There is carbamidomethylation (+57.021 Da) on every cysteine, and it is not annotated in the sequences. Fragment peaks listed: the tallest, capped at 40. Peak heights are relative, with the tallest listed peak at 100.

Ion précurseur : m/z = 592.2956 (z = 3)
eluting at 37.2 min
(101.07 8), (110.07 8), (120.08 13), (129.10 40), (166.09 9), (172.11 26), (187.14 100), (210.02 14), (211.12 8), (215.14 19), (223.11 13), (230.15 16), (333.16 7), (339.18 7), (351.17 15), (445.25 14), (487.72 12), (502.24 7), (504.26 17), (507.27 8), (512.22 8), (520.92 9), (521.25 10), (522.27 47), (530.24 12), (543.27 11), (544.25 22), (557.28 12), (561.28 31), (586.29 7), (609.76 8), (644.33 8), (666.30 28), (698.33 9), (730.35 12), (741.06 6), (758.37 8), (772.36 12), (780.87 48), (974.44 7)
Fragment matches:
y1 +F: 166.09
y3 +NA: 351.17
y4 +R: 507.27
y5 +H: 644.33
y6 +N: 758.37
y8 +SE: 974.44
y8++: 487.72
y10++ +ED: 609.76
y11++ +L: 666.30
y12++ +K: 730.35
y13++ +T: 780.87
y13+++: 520.92
b2 +TI: 215.14
y3-H2O: 333.16
y13-NH3++: 772.36
a2: 187.14
precursor-H2O+++: 586.29
int. TK: 230.15
imm. H: 110.07
imm. F: 120.08
y13+++ iso1: 521.25
Candidates:
1. TITKLEDSENHRNAF	secure
Monoisotopic mass: 1773.8646 Da; Mass error: +0.2 ppm; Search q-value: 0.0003; Protein match: Rho guanine nucleotide exchange factor 7 (ARHGEF7, Q14155); Species: Homo sapiens; Measured neutral mass: 1773.865 Da; Specificity: one end was not made by the enzyme

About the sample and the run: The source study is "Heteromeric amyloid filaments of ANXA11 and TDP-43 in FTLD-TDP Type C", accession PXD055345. Biological source: Homo sapiens. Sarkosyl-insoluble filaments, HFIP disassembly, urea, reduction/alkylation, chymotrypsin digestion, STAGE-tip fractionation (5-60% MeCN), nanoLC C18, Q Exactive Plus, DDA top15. Conditions of this sample: material: prefrontal cortex, sarkosyl-insoluble filament extract; clinical group: FTLD-TDP type C; extract: sarkosyl-insoluble, chymotrypsin digest; fraction: 2. Cleavage enzyme: chymotrypsin. Data were collected with HCD fragmentation on Q Exactive Plus.